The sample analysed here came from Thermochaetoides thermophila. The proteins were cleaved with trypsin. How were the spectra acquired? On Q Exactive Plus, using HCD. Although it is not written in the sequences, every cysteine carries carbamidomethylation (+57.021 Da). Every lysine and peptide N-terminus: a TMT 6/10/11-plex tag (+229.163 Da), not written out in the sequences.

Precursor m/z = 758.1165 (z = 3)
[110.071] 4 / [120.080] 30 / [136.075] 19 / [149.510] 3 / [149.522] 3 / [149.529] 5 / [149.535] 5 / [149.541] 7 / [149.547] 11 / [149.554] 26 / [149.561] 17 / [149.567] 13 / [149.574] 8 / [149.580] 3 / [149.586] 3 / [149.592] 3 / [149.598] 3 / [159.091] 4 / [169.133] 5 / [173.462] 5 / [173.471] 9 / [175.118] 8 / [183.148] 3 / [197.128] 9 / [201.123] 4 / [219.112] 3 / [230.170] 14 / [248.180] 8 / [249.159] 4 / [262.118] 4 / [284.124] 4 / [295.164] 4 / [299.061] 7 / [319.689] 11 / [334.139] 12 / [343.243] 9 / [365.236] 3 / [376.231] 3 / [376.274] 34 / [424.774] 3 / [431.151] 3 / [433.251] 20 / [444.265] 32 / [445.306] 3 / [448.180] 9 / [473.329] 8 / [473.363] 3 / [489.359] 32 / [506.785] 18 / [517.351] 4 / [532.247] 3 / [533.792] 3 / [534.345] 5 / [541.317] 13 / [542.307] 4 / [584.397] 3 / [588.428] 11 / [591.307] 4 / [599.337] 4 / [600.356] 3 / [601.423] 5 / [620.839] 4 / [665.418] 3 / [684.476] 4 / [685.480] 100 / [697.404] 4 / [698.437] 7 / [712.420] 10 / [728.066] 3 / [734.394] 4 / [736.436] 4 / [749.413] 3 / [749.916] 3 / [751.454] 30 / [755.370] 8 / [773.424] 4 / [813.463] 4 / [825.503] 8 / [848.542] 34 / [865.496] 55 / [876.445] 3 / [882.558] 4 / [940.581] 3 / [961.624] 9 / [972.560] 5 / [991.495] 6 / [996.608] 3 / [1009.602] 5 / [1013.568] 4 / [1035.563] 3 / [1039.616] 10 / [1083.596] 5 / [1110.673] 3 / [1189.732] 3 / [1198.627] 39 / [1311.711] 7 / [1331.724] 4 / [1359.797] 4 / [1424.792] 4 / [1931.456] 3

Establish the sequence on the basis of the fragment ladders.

Precursor m/z 758.1165 at 3+ works out to 2271.328 Da neutral mass.

Stepping through the y ions from the C-terminus, beginning from water plus a proton (19.018):
y1 376.274: +357.256 = K(+229.16)
y2 489.359: +113.085 = L/I
y3 588.428: +99.069 = V
y4 685.480: +97.052 = P
y5 848.542: +163.062 = Y
y6 961.624: +113.082 = L/I
y8 1189.732: +228.108 = perhaps D + L/I, or E + V, or M + P (order unknown)
Last y ion to whole peptide (MH+): 1082.60 = a gap, left open

b series, reading in from the N-terminus, initial value a proton (1.007):
b2 444.265: +443.258 = perhaps D + V, after taking off the terminal +229.16 (order unknown)
b3 541.317: +97.052 = P
b5 751.454: +210.137 = perhaps L/I + P (order unknown)
b6 865.496: +114.042 = N
b8 1083.596: +218.100 = perhaps A + F (order unknown)
b9 1198.627: +115.031 = D
b10 1311.711: +113.084 = L/I
b11 1424.792: +113.081 = L/I

These singly charged ions give only part of the sequence: [443.258]P[210.137]N[218.100]DLLYPVLK. L stands for leucine or isoleucine, which have the same mass.

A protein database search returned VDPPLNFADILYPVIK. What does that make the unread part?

The gap of 443.258 is (+229.16)-VD, calculated 443.258.
The gap of 210.137 is PL, calculated 210.137.
The gap of 218.100 is FA, calculated 218.106.
Its calculated mass is 2271.328 Da, and the precursor gives 2271.328.

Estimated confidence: very high, 99%
Peak labels: [(685.480, "y4"), (865.496, "b6"), (1198.627, "b9"), (376.274, "y1"), (848.542, "y5"), (489.359, "y2"), (444.265, "b2"), (751.454, "b5"), (120.080, "imm(F)"), (136.075, "imm(Y)"), (230.170, "tag ion"), (541.317, "b3"), (334.139, "FAD internal"), (588.428, "y3"), (197.128, "PV internal"), (961.624, "y6"), (343.243, "y4^2"), (448.180, "NFAD internal"), (1311.711, "b10"), (169.133, "PV-CO internal"), (1083.596, "b8"), (972.560, "y15^2"), (1424.792, "b11"), (262.118, "NF internal"), (219.112, "FA internal"), (1189.732, "y8"), (424.774, "y5^2")]